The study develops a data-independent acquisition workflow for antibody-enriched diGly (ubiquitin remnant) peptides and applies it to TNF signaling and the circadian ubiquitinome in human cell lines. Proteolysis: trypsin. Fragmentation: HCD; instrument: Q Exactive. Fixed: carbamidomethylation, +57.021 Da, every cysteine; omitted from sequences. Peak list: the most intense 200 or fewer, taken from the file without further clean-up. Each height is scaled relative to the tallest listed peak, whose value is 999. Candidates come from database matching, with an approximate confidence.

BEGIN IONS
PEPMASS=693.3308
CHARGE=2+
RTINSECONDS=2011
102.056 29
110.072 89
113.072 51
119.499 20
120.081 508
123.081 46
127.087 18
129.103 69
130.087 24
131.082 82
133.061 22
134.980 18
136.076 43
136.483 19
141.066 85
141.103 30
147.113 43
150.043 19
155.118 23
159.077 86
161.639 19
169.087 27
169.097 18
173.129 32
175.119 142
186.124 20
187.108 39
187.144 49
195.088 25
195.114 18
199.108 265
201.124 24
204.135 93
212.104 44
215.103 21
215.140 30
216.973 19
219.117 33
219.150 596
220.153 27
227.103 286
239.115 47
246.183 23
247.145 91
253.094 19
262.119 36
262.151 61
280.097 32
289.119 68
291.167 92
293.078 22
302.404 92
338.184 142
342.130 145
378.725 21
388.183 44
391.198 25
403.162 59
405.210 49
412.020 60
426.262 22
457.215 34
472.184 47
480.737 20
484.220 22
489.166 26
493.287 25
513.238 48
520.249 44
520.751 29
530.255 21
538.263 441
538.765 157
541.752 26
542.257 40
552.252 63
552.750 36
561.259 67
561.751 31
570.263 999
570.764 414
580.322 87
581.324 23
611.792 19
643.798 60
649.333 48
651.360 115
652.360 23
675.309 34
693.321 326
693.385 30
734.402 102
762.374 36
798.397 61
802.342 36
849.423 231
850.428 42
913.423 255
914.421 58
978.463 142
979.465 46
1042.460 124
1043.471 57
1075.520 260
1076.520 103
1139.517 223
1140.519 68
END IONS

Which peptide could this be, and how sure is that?
1. VFPEDM[+15.9949]AK[+114.0429]YR, probability 0.99

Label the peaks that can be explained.
102.06 -> Imm-E | 120.08 -> Imm-F | 136.08 -> Imm-Y | 175.12 -> y1 | 199.11 -> int. PE-28 | 219.15 -> a2 | 220.15 -> a2 isotope | 227.10 -> int. PE | 247.15 -> b2 | 338.18 -> y2 | 342.13 -> int. PED | 457.22 -> y6^2 | 489.17 -> int. PEDM[+15.9949] | 538.26 -> y8-64^2 | 538.77 -> y8-64^2 isotope | 561.26 -> y8-18^2 | 561.75 -> y8-17^2 | 570.26 -> y8^2 | 570.76 -> y8^2 isotope | 580.32 -> y3 | 581.32 -> y3 isotope | 643.80 -> y9^2 | 651.36 -> y4 | 652.36 -> y4 isotope | 734.40 -> y5-64 | 798.40 -> y5 | 802.34 -> int. PEDM[+15.9949]AK[+114.0429] | 849.42 -> y6-64 | 850.43 -> y6-64 isotope | 913.42 -> y6 | 914.42 -> y6 isotope | 978.46 -> y7-64 | 979.47 -> y7-64 isotope | 1042.46 -> y7 | 1043.47 -> y7 isotope | 1075.52 -> y8-64 | 1076.52 -> y8-64 isotope | 1139.52 -> y8 | 1140.52 -> y8 isotope

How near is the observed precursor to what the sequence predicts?
We calculate m/z 693.3295, so the error is +1.8 ppm.

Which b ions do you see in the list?
b2.

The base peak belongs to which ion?
m/z 570.263: y8^2, the last 8 residues (PEDMAKYR), charge 2+.

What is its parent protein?
Mediator of RNA polymerase II transcription subunit 10 (MED10, Q9BTT4), residues 116 to 125.